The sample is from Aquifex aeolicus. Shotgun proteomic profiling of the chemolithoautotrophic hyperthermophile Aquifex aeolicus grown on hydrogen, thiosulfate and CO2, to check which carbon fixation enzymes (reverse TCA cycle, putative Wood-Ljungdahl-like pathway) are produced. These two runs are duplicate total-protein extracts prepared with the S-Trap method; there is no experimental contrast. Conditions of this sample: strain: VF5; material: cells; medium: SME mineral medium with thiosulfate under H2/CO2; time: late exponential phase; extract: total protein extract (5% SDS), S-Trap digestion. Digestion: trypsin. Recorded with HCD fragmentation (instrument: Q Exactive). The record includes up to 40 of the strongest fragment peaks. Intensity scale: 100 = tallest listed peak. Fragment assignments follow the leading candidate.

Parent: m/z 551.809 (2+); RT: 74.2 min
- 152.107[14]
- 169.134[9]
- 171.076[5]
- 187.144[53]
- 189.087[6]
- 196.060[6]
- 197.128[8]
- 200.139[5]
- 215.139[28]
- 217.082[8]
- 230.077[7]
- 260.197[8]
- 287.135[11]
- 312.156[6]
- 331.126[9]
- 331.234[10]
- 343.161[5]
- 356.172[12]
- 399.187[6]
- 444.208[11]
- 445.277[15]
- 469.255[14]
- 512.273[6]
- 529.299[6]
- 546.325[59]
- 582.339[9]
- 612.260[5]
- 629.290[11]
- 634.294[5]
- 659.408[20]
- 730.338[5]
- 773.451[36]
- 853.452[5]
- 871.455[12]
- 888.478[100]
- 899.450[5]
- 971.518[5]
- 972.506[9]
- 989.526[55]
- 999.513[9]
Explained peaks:
- 187.144: a2+
- 189.087: int(TD-CO)
- 197.128: b2-H2O+
- 215.139: b2+
- 217.082: int(TD)
- 230.077: int(DN)
- 260.197: y2+
- 287.135: int(TNA)
- 312.156: b3-H2O+
- 331.126: int(TDN)
- 331.234: y3+
- 343.161: int(DNI)
- 444.208: b4+
- 445.277: y4+
- 529.299: y5-NH3+
- 546.325: y5+
- 659.408: y6+
- 773.451: y7+
- 871.455: y8-NH3+
- 888.478: y8+
- 971.518: y9-H2O+
- 972.506: y9-NH3+
- 989.526: y9+
Sequences that fit:
* LTDNITNALK | almost certain
Modifications: none
Chemical formula: C47H83N13O17
From protein: Uncharacterized protein aq_1873 (aq_1873, O67720)
Location: 161-170
Protein's organism: Aquifex aeolicus
Neutral mass: 1101.603 Da